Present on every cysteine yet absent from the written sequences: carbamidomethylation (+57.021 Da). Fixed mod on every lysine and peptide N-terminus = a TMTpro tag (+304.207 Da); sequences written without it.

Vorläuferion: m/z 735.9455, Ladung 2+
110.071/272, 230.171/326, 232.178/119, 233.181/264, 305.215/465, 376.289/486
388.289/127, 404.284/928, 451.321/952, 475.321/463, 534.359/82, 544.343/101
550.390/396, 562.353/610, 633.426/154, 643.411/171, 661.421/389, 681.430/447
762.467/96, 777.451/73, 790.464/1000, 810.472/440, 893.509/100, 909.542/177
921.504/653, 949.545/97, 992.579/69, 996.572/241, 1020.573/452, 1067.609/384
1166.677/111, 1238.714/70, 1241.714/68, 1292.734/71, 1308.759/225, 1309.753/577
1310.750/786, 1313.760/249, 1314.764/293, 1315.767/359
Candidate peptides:
  VASVEMVK (confidence 0.99)
PTMs: only the fixed ones
Molecular formula: C53[13C]14H117N11[15N]4O18S
Explained intensity: 69%
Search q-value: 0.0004
From protein: Asparagine synthetase [glutamine-hydrolyzing] (ASNS, P08243)
Order not shown by the fragments: none
Peak identities:
451.321  y1+
550.390  y2+
681.430  y3+
810.472  y4+
909.542  y5+
996.572  y6+
1067.609  y7+
404.284  b1+
475.321  b2+
562.353  b3+
661.421  b4+
790.464  b5+
921.504  b6+
1020.573  b7+
544.343  b3-H2O+
643.411  b4-H2O+
376.289  a1+
534.359  a3+
633.426  a4+
762.467  a5+
893.509  a6+
992.579  a7+
305.215  whole tag

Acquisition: Species of origin: Homo sapiens. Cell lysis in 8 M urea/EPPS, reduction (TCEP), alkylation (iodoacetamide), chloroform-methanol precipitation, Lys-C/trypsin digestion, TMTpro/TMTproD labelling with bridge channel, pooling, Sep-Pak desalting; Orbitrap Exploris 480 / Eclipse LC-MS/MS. Peptides were generated by digestion with trypsin. Fragmentation type: HCD.